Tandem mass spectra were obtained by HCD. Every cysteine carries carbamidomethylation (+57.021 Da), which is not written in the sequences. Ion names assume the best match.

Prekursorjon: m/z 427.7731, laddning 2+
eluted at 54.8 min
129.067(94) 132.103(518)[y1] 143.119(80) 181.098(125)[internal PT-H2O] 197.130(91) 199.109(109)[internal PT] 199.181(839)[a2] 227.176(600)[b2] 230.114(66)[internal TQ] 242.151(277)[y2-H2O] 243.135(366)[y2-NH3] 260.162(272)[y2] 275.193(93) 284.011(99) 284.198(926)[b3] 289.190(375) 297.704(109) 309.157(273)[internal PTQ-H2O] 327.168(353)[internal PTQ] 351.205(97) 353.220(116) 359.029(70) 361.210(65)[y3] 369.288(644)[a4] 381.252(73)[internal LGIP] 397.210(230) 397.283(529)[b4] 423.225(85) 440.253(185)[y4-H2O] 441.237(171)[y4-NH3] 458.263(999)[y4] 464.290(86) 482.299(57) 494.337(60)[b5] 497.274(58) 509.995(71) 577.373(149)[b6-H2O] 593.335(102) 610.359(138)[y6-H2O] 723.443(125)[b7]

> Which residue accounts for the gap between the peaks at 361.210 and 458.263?
The residue mass of proline (P) is 97.053, which matches the gap of 97.053.

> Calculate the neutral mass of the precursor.
The neutral mass is 853.532 Da, from (m/z − 1.00728) × 2.

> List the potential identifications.
ILGIPTQL (0.99)

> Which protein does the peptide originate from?
Pre-mRNA-processing factor 39 (PRPF39, Q86UA1), residues 232 to 239.

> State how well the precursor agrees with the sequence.
The theoretical value, m/z 427.7709, yields a relative error of +5.1 ppm.